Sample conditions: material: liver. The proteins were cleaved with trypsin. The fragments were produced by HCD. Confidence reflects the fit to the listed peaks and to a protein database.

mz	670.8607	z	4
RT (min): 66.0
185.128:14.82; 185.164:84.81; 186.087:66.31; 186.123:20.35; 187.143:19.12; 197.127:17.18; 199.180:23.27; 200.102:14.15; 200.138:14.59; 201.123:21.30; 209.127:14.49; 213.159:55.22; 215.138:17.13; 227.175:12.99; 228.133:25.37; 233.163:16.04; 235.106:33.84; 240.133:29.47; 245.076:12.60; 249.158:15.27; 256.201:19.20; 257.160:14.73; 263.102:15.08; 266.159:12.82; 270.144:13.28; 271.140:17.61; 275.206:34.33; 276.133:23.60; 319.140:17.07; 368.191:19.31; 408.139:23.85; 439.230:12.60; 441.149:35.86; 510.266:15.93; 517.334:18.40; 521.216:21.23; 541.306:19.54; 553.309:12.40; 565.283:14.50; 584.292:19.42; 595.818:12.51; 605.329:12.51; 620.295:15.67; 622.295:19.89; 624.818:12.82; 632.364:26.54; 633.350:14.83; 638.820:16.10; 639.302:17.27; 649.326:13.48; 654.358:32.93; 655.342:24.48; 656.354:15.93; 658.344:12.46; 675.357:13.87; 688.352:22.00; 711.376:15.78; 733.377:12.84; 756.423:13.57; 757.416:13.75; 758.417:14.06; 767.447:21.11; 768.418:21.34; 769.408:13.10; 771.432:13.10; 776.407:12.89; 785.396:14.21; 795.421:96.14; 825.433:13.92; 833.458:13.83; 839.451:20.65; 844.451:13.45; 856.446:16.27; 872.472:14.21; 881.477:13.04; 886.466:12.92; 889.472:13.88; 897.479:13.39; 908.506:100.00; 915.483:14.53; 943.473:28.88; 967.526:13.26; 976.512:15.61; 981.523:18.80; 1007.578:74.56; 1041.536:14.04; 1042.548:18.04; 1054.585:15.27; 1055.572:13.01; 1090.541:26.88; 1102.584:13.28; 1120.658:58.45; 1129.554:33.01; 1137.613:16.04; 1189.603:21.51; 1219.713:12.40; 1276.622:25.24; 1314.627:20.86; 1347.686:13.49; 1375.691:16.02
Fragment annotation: 275.206 [y2 +KK] | 517.334 [y4 +EI] | 632.364 [y5 +D] | 795.421 [y6 +Y] | 908.506 [y7 +L] | 1007.578 [y8 +V] | 1120.658 [y9 +L] | 1219.713 [y10 +V] | 1054.585 [y19++] | 186.087 [b2 +(+57.02)-GA] | 785.396 [b7] | 1129.554 [b10 +RGM] | 565.283 [b10++] | 622.295 [b12++ +GG] | 1314.627 [b13 +A] | 767.447 [y14-H2O++] | 833.458 [y15-NH3++] | 276.133 [int. GAF] | 408.139 [int. YDE]
Candidate sequences:
1. (+57.02)-GAWSNVLRGMGGAFVLVLYDEIKK (35%)
2. (+57.02)-GAWSNVLRGMGGAFVLVLYDELKK (35%)
Precursor neutral mass: 2679.414 Da